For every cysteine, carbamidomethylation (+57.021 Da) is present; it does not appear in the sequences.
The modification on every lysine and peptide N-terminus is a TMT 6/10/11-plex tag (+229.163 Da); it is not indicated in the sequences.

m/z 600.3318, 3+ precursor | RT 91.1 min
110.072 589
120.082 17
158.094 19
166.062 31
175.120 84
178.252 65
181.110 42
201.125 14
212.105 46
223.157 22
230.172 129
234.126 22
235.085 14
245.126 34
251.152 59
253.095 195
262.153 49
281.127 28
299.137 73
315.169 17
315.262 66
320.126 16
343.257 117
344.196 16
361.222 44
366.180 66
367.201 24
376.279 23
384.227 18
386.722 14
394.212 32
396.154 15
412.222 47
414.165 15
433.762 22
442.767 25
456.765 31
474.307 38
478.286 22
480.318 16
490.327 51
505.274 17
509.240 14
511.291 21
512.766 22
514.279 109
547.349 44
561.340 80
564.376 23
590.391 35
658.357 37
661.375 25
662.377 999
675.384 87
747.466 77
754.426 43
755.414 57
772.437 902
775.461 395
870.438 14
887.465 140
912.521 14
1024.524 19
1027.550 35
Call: IFGDLHDPNSLVSR
Conf.: 99%
Modifications: only the fixed ones | Molecular formula: C77[13C]4H128N21[15N]O24 | Monoisotopic mass: 1797.9576 Da | Error: +8.8 ppm | Matched intensity: 91% | Protein: 4Fe-4S ferredoxin iron-sulfur binding domain protein (Dhaf_4783, B8FZ26) | Residues whose order the peaks leave open: none
Ions assigned:
- 662.38: b4
- 772.44: y7
- 110.07: immonium H
- 775.46: b5
- 253.10: HD internal
- 887.47: y8
- 230.17: whole tag
- 343.26: b1
- 514.28: b7^2+
- 675.38: y6
- 175.12: y1
- 561.34: y5
- 747.47: a5
- 299.14: PNS internal
- 366.18: DLH internal
- 315.26: a1
- 251.15: LH internal
- 755.41: y7-NH3
- 490.33: b2
- 262.15: y2
- 412.22: PNSL internal
- 212.11: PN internal
- 361.22: y3
- 547.35: b3
- 754.43: y7-H2O
- 474.31: y4
- 658.36: y6-NH3
- 1027.55: b7
- 245.13: y2-NH3
- 456.77: b6^2+
- 281.13: PNS-H2O internal
- 512.77: y9^2+
- 223.16: LH-CO internal
- 511.29: PNSLV internal
- 158.09: y1-NH3
- 1024.52: y9
- 315.17: NSL internal
- 120.08: immonium F
- 505.27: b7-H2O^2+
- 344.20: y3-NH3
- 320.13: FGD internal
- 414.17: DPNS internal
- 201.13: SL internal
- 386.72: y7^2+
- 870.44: y8-NH3
- 912.52: b6

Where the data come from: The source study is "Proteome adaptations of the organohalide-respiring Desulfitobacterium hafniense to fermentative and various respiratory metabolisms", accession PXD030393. Organism: Desulfitobacterium hafniense DCB-2. Recorded for this sample: strain: DCB-2; material: cells; extract: OFF-Gel peptide fraction; fraction: 04. Cleaved with trypsin. Instrument: Orbitrap Fusion Lumos (fragmentation by HCD).